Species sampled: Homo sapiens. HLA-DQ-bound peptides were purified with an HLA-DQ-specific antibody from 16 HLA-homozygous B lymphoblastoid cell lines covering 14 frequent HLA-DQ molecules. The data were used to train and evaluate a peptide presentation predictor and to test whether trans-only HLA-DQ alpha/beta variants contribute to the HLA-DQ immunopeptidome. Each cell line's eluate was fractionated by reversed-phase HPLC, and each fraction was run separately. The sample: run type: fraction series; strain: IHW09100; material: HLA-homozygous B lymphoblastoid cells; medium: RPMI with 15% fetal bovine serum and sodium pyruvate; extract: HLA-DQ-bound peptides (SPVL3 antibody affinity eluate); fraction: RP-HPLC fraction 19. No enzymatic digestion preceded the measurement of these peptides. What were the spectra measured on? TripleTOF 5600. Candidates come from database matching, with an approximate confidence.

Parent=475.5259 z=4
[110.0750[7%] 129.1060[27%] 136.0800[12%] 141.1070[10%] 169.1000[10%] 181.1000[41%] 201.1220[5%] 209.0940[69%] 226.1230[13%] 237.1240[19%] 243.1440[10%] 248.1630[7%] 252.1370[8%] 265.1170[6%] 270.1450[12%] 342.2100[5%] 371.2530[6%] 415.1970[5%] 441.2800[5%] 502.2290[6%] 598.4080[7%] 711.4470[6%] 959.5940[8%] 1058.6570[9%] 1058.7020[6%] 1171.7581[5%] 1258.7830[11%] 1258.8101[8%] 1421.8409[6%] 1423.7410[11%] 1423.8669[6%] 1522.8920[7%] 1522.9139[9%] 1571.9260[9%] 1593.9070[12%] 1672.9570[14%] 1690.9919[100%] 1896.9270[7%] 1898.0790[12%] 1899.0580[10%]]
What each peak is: 248.1630: y2, 959.5940: y8, 1058.6570: y9, 1171.7581: y10, 1258.7830: y11, 1421.8409: y12, 711.4470: y12²⁺, 1522.8920: y13, 1593.9070: y14, 1690.9919: y15, 209.0940: b2, 1672.9570: y15-H2O, 181.1000: a2, 1899.0580: p, 169.1000: internal PA, 201.1220: internal SL, 237.1240: internal TY-CO, 243.1440: internal NK, 252.1370: internal PAT-H2O, 265.1170: internal TY, 270.1450: internal PAT, 342.2100: internal VNK, 441.2800: internal VNKV
Putative IDs:
- (-17.03)-QPPATYSLVNKVKNKKT (0.99)
Formula: C86H143N23O25
Backbone bonds with an ion: 9 of 16
Source protein: SLP adapter and CSK-interacting membrane protein (SCIMP, Q6UWF3)
Residues the ladder does not order: Q1-P2, N10-K15, K16-T17